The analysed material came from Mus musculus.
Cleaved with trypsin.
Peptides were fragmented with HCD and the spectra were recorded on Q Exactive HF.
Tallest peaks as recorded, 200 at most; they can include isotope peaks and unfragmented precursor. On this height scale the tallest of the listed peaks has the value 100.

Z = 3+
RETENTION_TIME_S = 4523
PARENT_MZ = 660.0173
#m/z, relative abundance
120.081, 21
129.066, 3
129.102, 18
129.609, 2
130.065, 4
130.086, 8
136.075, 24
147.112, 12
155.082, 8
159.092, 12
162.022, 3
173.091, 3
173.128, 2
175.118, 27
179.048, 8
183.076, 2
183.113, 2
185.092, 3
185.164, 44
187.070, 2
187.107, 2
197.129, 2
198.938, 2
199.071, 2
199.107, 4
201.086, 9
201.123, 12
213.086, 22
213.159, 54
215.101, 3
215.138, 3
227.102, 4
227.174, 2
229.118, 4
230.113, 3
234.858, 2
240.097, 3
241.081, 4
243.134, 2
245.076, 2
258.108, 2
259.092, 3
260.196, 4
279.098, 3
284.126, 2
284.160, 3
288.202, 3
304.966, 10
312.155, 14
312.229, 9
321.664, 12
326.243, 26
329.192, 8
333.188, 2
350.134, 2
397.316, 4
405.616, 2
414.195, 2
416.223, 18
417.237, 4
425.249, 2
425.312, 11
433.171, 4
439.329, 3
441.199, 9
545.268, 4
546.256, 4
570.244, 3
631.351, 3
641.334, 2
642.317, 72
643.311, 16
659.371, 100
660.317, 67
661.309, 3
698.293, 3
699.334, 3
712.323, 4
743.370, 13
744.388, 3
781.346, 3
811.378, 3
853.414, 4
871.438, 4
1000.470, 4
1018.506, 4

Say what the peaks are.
[(642.317, "y6"), (213.159, "b2"), (185.164, "a2"), (175.118, "y1"), (326.243, "b3"), (213.086, "internal-PD"), (416.223, "y4"), (312.155, "internal-PDV"), (743.370, "y7"), (201.123, "internal-VE-CO"), (321.664, "y6²⁺"), (425.312, "b4"), (441.199, "internal-PDVE"), (312.229, "internal-VLV"), (329.192, "y3"), (155.082, "internal-PG"), (1000.470, "y9"), (199.107, "internal-TP"), (871.438, "y8"), (229.118, "internal-VE"), (227.102, "internal-PE"), (712.323, "y13-NH3²⁺"), (853.414, "y8-H2O"), (241.081, "internal-EE-H2O"), (397.316, "a4"), (545.268, "y5"), (215.101, "internal-DV"), (185.092, "internal-SP"), (230.113, "internal-QT"), (259.092, "internal-EE"), (570.244, "internal-PDVEE"), (240.097, "internal-EQ-H2O"), (258.108, "internal-EQ"), (187.107, "internal-DV-CO")]

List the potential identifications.
LVLVLPDVEEQTPESPGR 0.99